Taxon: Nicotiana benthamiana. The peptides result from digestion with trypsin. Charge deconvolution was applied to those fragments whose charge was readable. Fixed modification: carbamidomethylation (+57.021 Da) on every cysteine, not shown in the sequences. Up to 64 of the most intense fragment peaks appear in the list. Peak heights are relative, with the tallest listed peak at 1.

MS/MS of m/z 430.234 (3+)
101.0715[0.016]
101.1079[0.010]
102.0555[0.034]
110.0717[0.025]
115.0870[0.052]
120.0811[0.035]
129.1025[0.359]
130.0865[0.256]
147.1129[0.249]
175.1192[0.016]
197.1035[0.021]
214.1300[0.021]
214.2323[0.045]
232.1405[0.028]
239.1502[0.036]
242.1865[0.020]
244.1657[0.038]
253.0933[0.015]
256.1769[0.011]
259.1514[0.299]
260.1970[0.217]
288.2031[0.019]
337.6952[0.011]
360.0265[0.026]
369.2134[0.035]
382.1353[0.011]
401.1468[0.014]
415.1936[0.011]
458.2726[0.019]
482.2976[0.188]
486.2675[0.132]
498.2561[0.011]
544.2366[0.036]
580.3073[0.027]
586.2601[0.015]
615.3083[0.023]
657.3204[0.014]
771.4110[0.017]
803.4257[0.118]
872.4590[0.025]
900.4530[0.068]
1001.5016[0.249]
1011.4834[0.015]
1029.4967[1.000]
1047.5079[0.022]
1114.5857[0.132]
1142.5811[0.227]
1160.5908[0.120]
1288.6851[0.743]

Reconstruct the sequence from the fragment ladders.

The precursor is at m/z 430.234, its charge is 3+, and its neutral mass is 1287.680 Da.

With water plus a proton (19.018) as the starting point, the y ladder from the C-terminus reads:
y1 147.1129: +128.0951 = K
y2 260.1970: +113.0841 = L/I
y(n) 803.4257: +543.2287 = a gap, left open
Between the last y ion and the whole peptide (MH+): 485.26 = a gap, left open

With a proton (1.007) as the starting point, the b ladder from the N-terminus reads:
b2 256.1769: +255.1696 = a mass that would fit R + V
b4 486.2675: +230.0906 = a mass that would fit E + T, or M + V
b5 615.3083: +129.0408 = E
b6 771.4110: +156.1027 = R
b7 900.4530: +129.0420 = E
b8 1029.4967: +129.0437 = possibly E
b9 1142.5811: +113.0844 = L/I
Last b -> MH+ - H2O (whole peptide): 128.10 = K

These singly charged ions give only part of the sequence: [gap 255.1696][gap 230.0906]ERE[gap 129.0437]LK. L = Leu or Ile.

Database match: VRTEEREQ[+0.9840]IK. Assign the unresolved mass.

255.1696: VR, 255.170 by calculation
230.0906: TE, 230.090 by calculation
129.0437: Q[+0.9840], 129.043 by calculation
Calculated mass 1287.678 Da; observed 1287.680 Da.

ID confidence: very strong
Peak identities: 101.1079 (immonium K), 102.0555 (immonium E), 120.0811 (b2-NH3++), 129.1025 (y1-H2O), 130.0865 (y1-NH3), 147.1129 (y1), 239.1502 (b2-NH3), 242.1865 (y2-H2O), 256.1769 (b2), 260.1970 (y2), 337.6952 (y5++), 415.1936 (int EER), 458.2726 (a4), 486.2675 (b4), 544.2366 (int EERE), 615.3083 (b5), 771.4110 (b6), 803.4257 (y6), 872.4590 (a7), 900.4530 (b7), 1001.5016 (a8), 1011.4834 (b8-H2O), 1029.4967 (b8), 1114.5857 (a9), 1142.5811 (b9), 1288.6851 (parent)